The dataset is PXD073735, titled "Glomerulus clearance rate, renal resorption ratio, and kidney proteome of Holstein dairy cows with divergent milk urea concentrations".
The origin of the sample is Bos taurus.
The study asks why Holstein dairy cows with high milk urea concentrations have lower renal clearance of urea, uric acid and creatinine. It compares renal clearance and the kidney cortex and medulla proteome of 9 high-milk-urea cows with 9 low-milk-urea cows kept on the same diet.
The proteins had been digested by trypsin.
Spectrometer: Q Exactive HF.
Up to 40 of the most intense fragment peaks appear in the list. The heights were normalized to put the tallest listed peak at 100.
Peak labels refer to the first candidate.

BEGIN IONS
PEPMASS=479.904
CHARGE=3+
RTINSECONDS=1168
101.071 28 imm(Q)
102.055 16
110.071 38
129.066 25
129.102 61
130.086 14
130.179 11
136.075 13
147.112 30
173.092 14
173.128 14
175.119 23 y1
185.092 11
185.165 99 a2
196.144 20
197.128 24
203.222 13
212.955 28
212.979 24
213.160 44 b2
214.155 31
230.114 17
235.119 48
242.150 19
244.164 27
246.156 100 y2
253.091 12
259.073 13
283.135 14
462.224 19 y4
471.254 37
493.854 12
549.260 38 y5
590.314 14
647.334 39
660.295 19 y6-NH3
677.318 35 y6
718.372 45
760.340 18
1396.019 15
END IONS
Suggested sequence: VLATTQM(+15.99)QSTDAR
Assignment confidence: very strong, 99%
Alternatives: nothing close
Formula: C57H100N18O23S; Calculated mass: 1436.6929 Da; Intensity explained: 36%; Precursor neutral mass: 1436.690 Da; Residues whose order the peaks leave open: V1-L2, A3-M7, T10-D11